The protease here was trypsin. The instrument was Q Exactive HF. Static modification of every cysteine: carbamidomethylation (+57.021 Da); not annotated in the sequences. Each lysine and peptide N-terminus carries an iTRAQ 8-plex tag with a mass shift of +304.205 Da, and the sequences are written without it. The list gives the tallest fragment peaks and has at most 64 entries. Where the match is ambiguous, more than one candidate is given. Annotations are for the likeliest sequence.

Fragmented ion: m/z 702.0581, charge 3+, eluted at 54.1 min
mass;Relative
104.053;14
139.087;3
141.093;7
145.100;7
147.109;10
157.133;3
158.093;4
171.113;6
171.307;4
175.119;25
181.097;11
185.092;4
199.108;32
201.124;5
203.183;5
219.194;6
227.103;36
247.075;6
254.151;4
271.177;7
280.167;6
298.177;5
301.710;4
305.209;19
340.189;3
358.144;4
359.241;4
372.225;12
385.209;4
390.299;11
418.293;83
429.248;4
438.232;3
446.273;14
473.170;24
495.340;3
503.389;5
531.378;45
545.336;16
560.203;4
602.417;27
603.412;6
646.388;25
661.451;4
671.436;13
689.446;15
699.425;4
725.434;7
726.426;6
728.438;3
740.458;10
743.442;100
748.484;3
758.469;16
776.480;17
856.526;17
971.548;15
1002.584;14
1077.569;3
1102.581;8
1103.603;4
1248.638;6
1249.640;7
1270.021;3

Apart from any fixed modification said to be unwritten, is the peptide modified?
None.

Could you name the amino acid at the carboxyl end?
Arginine, written R.

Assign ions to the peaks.
175.119	y1+ +R
359.241	y3+ +AL
446.273	y4+ +S
545.336	y5+ +V
646.388	y6+ +T
743.442	y7+ +P
372.225	y7++
856.526	y8+ +L
971.548	y9+ +D
1102.581	y10+ +M
418.293	b1+ +I
531.378	b2+ +I
602.417	b3+ +A
689.446	b4+ +S
776.480	b5+ +S
1002.584	b7+ +PE
1248.638	b9+ +MD
158.093	y1-NH3+
271.177	y2-NH3+
429.248	y4-NH3+
725.434	y7-H2O+
726.426	y7-NH3+
671.436	b4-H2O+
758.469	b5-H2O+
390.299	a1+
503.389	a2+
661.451	a4+
748.484	a5+
171.113	PT-CO internal
181.097	PT-H2O internal
185.092	SP internal
199.108	PT internal
201.124	TV internal
227.103	PE internal
247.075	MD internal
280.167	PTV-H2O internal
298.177	PTV internal
358.144	PEM internal
385.209	PTVS internal
473.170	PEMD internal
104.053	imm M
305.209	intact tag
1249.640	b9+ M+1

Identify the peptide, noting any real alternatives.
  IIASSPEMDLPTVSALR (99%)

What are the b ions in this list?
b1, b2, b3, b4, b5, b7 and b9.

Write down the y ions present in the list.
y1, y3, y4, y5, y6, y7, y8, y9 and y10.